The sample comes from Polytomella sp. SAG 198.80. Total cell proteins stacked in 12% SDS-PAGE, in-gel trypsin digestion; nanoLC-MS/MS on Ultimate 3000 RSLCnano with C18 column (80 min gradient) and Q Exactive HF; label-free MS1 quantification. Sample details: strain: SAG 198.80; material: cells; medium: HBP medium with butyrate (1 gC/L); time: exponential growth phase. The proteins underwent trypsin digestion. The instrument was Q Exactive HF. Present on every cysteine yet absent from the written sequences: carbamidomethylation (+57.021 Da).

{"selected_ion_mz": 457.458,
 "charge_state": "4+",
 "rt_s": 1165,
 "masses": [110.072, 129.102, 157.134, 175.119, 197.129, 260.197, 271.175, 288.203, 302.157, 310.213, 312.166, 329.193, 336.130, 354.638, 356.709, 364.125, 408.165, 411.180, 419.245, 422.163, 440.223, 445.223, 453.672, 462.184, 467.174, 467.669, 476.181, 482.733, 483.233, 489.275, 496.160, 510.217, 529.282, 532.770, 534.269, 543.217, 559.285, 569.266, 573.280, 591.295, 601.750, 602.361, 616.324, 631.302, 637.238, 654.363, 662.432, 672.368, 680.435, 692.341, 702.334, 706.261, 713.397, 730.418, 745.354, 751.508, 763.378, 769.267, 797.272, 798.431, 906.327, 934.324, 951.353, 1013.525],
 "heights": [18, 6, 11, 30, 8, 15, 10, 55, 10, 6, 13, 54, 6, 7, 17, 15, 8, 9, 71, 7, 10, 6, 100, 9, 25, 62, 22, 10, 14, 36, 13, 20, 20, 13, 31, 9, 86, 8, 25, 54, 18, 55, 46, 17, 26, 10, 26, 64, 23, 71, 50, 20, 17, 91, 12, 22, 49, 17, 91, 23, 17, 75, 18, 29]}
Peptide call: QDHCLCHLATGDMLR
Reliability: 0.99
Elemental formula: C73H119N25O24S3
Explained intensity: 43%
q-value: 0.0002
Observed mass: 1825.803 Da
Order not shown by the fragments: Q1-C6
Matched peaks:
* 110.07 = immonium H
* 175.12 = y1
* 271.18 = y2-NH3
* 288.20 = y2
* 364.13 = b3-NH3
* 411.18 = internal-HCL
* 419.25 = y3
* 467.17 = b7-H2O++
* 467.67 = b7-NH3++
* 476.18 = b7++
* 534.27 = y4
* 573.28 = y5-H2O
* 591.30 = y5
* 637.24 = b5-NH3
* 692.34 = y6
* 763.38 = y7
* 797.27 = b6-NH3
* 934.32 = b7-NH3
* 951.35 = b7
* 1013.53 = y9